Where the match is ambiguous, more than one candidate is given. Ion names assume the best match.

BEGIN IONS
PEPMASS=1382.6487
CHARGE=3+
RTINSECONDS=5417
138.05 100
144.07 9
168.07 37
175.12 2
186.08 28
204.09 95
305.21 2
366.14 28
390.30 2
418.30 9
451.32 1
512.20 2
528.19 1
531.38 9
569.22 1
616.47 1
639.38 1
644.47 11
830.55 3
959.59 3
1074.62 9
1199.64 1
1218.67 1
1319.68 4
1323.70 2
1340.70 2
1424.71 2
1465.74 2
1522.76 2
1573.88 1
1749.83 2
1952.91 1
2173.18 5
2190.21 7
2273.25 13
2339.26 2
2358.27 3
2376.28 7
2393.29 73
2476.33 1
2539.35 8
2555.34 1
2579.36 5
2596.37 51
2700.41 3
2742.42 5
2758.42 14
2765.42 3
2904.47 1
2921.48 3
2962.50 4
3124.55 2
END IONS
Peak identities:
* 138.05 = HexNAc fragment oxonium
* 204.09 = HexNAc oxonium
* 2393.29 = Y1
* 2596.37 = Y2
* 168.07 = HexNAc-2H2O oxonium
* 366.14 = HexHexNAc oxonium
* 186.08 = HexNAc-H2O oxonium
* 2758.42 = Y3
* 644.47 = b3
* 418.30 = b1
* 531.38 = b2
* 1074.62 = b6
* 144.07 = HexNAc fragment oxonium
* 2539.35 = Y1+Fuc
* 2190.21 = Y0
* 2742.42 = Y2+Fuc
* 959.59 = b5
* 830.55 = b4
* 512.20 = HexHexNAcFuc oxonium
* 390.30 = a1
* 175.12 = y1
* 305.21 = whole tag
* 1218.67 = b8
* 1573.88 = b11
* 616.47 = a3
* 528.19 = Hex2HexNAc oxonium
Candidates:
#1 (tmtpro)-ILIWEDGSLEINNITR, glycosylated (about 1956 Da of glycan, composition uncertain) (highly likely)
Precursor neutral mass: 4144.924 Da

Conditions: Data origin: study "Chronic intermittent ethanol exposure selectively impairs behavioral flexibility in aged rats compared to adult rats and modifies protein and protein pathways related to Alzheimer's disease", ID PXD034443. Sample: Rattus norvegicus. Experimental condition: material: hippocampus; time: aged (70 weeks old at start); tmt mix: ethanol gavage and water gavage rats; fraction: 3. The protein sample was treated with trypsin for digestion. Instrument | Q Exactive HF.